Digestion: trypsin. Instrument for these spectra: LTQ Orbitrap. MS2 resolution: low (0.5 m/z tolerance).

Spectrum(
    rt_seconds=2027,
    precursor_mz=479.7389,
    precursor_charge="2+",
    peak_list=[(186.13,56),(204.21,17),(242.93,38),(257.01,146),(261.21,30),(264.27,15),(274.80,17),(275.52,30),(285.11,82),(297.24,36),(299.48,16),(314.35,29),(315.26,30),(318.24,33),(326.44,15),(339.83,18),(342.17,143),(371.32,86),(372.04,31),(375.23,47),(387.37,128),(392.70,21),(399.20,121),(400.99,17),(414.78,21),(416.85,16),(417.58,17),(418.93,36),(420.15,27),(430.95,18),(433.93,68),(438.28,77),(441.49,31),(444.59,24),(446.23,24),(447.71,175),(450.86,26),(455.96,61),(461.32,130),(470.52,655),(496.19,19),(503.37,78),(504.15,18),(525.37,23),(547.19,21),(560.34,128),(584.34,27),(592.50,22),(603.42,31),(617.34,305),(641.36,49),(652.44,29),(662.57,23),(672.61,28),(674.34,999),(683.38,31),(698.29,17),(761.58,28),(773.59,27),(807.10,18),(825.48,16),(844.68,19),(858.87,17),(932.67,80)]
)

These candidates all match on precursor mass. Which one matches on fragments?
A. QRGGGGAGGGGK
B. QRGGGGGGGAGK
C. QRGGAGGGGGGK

QRGGGGAGGGGK, labeled A.

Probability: 90%
Matched peaks: 186.13 y2-H2O; 204.21 y2; 261.21 y3; 285.11 b2; 314.35 a3; 318.24 y4; 342.17 b3; 371.32 a4; 375.23 y5; 399.20 b4; 438.28 b5-H2O; 446.23 y6; 470.52 p-H2O++; 503.37 y7; 560.34 y8; 584.34 b7; 617.34 y9; 641.36 b8; 674.34 y10